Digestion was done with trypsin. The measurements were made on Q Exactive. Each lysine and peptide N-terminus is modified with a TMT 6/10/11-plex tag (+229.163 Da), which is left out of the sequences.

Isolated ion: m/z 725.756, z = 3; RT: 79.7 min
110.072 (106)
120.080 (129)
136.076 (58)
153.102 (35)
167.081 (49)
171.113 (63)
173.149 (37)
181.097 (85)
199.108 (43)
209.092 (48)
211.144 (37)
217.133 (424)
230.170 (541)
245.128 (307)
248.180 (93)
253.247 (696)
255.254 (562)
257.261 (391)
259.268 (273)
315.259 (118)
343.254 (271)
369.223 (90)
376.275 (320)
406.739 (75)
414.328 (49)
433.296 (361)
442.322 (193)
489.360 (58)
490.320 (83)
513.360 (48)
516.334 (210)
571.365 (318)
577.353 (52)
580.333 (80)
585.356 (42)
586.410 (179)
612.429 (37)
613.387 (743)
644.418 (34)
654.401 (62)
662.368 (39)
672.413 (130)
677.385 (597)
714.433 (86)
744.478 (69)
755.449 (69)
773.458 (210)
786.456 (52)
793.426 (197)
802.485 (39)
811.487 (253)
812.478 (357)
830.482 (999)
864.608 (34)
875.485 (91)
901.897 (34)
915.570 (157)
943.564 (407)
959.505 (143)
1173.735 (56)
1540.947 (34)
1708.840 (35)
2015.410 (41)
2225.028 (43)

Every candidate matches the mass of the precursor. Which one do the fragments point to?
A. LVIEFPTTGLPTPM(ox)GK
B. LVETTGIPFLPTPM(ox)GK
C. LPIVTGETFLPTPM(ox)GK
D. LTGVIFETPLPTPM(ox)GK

(B)

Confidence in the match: 99%
Assignments:
* 376.275 = y1
* 433.296 = y2
* 580.333 = y3
* 677.385 = y4
* 875.485 = y6
* 343.254 = b1
* 442.322 = b2
* 571.365 = b3
* 672.413 = b4
* 773.458 = b5
* 830.482 = b6
* 943.564 = b7
* 516.334 = y3-CH4SO
* 613.387 = y4-CH4SO
* 714.433 = y5-CH4SO
* 811.487 = y6-CH4SO
* 654.401 = b4-H2O
* 755.449 = b5-H2O
* 812.478 = b6-H2O
* 315.259 = a1
* 414.328 = a2
* 644.418 = a4
* 802.485 = a6
* 915.570 = a7
* 171.113 = internal GI
* 181.097 = internal PT-H2O
* 199.108 = internal PT
* 211.144 = internal IP
* 217.133 = internal PF-CO
* 245.128 = internal PF
* 120.080 = immonium F
* 230.170 = tag ion